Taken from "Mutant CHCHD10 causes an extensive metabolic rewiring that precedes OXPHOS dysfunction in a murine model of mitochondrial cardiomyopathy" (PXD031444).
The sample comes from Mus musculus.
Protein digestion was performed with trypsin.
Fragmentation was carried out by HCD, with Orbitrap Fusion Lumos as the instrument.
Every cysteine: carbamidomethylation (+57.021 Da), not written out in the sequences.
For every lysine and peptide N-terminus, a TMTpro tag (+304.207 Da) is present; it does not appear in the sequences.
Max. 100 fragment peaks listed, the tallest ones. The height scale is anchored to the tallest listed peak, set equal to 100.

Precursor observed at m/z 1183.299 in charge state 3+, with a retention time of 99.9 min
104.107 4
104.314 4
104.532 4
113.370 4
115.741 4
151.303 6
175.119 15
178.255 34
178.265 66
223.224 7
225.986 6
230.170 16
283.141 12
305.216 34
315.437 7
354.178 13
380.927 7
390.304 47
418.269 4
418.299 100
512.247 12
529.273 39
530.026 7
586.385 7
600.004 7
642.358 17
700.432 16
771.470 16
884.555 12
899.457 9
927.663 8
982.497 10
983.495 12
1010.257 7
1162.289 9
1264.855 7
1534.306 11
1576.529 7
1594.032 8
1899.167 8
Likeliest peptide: LPANALLGEENKGFYYLM[+15.9949]QELPQER
Match probability: 0.90
PTMs: oxidation on M18
Elemental formula: C148[13C]14H253N35[15N]4O47S
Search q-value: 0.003
Observed mass: 3546.875 Da
Order not fixed by the main ion series: P2-A3, L7-M18, Q19-E20, P22-E24
What each peak is:
175.119 → y1
283.141 → int. PAN
305.216 → tag ion
354.178 → int. PANA
390.304 → a1
418.299 → b1
512.247 → y4-NH3
529.273 → y4
586.385 → b3
642.358 → y5
700.432 → b4
771.470 → b5
884.555 → b6
899.457 → y7
982.497 → y8-CH4SO
983.495 → y8-CH4SO iso1